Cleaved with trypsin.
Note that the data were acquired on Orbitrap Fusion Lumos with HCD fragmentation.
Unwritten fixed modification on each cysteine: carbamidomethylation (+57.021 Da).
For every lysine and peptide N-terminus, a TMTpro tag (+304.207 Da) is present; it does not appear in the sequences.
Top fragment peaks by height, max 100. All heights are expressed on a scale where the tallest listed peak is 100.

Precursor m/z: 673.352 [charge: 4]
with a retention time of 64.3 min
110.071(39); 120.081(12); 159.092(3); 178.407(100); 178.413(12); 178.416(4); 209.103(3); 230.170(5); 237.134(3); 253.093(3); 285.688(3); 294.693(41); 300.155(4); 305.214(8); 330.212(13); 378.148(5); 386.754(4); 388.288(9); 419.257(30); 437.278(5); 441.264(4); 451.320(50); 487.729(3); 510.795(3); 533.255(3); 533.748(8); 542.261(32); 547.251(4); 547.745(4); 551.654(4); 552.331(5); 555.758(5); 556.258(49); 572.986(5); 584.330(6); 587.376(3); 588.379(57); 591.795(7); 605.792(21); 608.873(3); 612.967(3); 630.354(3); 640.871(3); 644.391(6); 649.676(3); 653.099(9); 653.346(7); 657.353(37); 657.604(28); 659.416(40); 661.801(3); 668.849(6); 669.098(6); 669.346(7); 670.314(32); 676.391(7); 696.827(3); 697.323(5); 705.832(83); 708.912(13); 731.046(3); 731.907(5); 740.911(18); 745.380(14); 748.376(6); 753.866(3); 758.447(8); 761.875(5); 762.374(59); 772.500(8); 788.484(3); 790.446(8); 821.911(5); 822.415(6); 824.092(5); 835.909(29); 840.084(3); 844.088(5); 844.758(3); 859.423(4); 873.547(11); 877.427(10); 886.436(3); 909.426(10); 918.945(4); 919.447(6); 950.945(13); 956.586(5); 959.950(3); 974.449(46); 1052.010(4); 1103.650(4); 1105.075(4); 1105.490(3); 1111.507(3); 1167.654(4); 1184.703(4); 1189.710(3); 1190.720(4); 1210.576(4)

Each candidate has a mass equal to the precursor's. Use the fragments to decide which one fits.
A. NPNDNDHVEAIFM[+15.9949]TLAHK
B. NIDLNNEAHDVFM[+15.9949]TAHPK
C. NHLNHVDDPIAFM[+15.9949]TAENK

A. Matched ions (b and y): 33 for A, 2 for B and 2 for C.

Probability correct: 0.99
Labelled peaks: 110.071 [immonium H] | 120.081 [immonium F] | 209.103 [int(AH)] | 237.134 [int(HV)] | 253.093 [int(DH)] | 294.693 [y2++] | 300.155 [int(VEA)] | 305.214 [intact tag] | 330.212 [y3++] | 386.754 [y4++] | 419.257 [b1+] | 437.278 [y5++] | 451.320 [y1+] | 510.795 [y6++] | 547.251 [b7-H2O++] | 547.745 [b7-NH3++] | 552.331 [y7-CH4SO++] | 556.258 [b7++] | 572.986 [y12+++] | 584.330 [y7++] | 588.379 [y2+] | 605.792 [b8++] | 608.873 [y8-CH4SO++] | 630.354 [b3+] | 640.871 [y8++] | 644.391 [y9-CH4SO++] | 657.353 [precursor-CH4SO++++] | 657.604 [precursor-CH4SO++++ isotope] | 659.416 [y3+] | 661.801 [b9-NH3++] | 668.849 [precursor-H2O++++] | 669.098 [precursor-NH3++++] | 669.346 [precursor-NH3++++ isotope] | 670.314 [b9++] | 676.391 [y9++] | 696.827 [b10-H2O++] | 697.323 [b10-NH3++] | 705.832 [b10++] | 708.912 [y10-CH4SO++] | 731.907 [y10-H2O++] | 740.911 [y10++] | 745.380 [b4+] | 753.866 [b11-NH3++] | 758.447 [y11-CH4SO++] | 762.374 [b11++] | 772.500 [y4+] | 790.446 [y11++] | 835.909 [b12++] | 859.423 [b5+] | 873.547 [y5+] | 909.426 [b13++] | 950.945 [b14-H2O++] | 956.586 [y6-CH4SO+] | 959.950 [b14++] | 974.449 [b6+] | 1052.010 [b16++] | 1103.650 [y7-CH4SO+] | 1111.507 [b7+] | 1167.654 [y7+] | 1210.576 [b8+]